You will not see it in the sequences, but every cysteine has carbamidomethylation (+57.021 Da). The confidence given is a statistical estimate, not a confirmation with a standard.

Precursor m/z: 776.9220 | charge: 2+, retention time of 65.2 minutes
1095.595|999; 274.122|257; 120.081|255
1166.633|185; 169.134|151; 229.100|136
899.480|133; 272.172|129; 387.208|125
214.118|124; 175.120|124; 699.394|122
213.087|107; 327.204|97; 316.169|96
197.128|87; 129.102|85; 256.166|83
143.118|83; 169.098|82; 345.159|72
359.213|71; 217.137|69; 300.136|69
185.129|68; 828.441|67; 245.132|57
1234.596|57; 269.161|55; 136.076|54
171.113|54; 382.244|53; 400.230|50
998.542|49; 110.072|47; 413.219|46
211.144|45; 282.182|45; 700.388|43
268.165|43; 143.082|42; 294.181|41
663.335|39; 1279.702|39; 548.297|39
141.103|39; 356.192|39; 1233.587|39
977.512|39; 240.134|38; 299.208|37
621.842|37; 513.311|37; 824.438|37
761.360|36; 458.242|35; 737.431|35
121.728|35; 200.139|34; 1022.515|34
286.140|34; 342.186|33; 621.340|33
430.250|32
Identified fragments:
175.120 → y1 +R
272.172 → y2 +P
400.230 → y3 +Q
513.311 → y4 +L
699.394 → y5 +W
828.441 → y6 +E
899.480 → y7 +A
998.542 → y8 +V
1095.595 → y9 +P
548.297 → y9++
1166.633 → y10 +A
1279.702 → y11 +L
143.082 → b2 +AA
274.122 → b3 +M
387.208 → b4 +L
458.242 → b5 +A
1022.515 → b10-H2O
359.213 → a4
430.250 → a5
141.103 → AP-CO internal
143.118 → VA-CO internal
169.098 → AP internal
169.134 → PV-CO internal
171.113 → VA internal
185.129 → LA internal
197.128 → PV internal
217.137 → ML-CO internal
245.132 → ML internal
268.165 → APV internal
282.182 → LAP internal
316.169 → AML internal
413.219 → MLAP internal
Leading candidate: AAMLAPVAEWLQPR
Match confidence: 99%
Elemental formula: C71H113N19O18S
Calculated monoisotopic mass: 1551.8232 Da
Cleavages seen: 12 of 13
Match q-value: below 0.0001

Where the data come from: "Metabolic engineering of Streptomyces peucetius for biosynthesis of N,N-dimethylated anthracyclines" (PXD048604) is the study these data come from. The origin of the sample is Streptomyces peucetius subsp. caesius. Protease used: trypsin. Acquired on Q Exactive HF with HCD.